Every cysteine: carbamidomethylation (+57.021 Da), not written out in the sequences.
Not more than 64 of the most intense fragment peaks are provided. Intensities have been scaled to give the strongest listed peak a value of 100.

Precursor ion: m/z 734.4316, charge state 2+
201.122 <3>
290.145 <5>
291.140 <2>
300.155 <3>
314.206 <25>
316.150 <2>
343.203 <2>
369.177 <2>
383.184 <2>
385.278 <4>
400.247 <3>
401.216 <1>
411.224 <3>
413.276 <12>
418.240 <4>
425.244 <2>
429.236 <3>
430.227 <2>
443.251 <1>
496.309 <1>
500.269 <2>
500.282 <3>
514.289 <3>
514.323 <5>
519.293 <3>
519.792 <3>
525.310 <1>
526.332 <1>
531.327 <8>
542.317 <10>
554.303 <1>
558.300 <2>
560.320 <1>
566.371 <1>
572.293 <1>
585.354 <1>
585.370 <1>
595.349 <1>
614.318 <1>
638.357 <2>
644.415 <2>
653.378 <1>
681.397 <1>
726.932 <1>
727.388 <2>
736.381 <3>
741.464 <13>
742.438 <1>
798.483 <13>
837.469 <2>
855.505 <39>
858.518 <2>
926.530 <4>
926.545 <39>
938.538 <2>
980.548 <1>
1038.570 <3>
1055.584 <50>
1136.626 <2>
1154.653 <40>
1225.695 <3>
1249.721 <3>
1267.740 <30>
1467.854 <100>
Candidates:
1. SLIVEAGGPIIKDR (prob. 99%)
Modifications: none
Chemical formula: C65H114N18O20
Bond coverage: 11 of 13
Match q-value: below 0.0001
Neutral mass: 1466.849 Da
Residues the ladder does not order: S1-L2, D13-R14
Annotated peaks:
- b2, 201.122
- y2, 290.145
- internal VEA, 300.155
- b3, 314.206
- a4, 385.278
- y3-NH3, 401.216
- b4, 413.276
- y3, 418.240
- y4-NH3, 514.289
- a5, 514.323
- y10-H2O++, 519.293
- y10-NH3++, 519.792
- y4, 531.327
- b5, 542.317
- b6-H2O, 595.349
- b13-H2O++, 638.357
- y5, 644.415
- b8, 727.388
- y6, 741.464
- y7, 798.483
- y8, 855.505
- y9, 926.545
- y10-NH3, 1038.570
- y10, 1055.584
- y11-H2O, 1136.626
- y11, 1154.653
- y12-H2O, 1249.721
- y12, 1267.740
- parent, 1467.854

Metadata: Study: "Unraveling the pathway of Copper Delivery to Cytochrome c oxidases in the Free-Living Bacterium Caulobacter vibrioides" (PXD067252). Taxonomy: Caulobacter vibrioides NA1000. Experimental condition: strain: NA1000; material: whole cells. Peptides were produced with trypsin as the protease. The spectra were recorded on timsTOF Pro.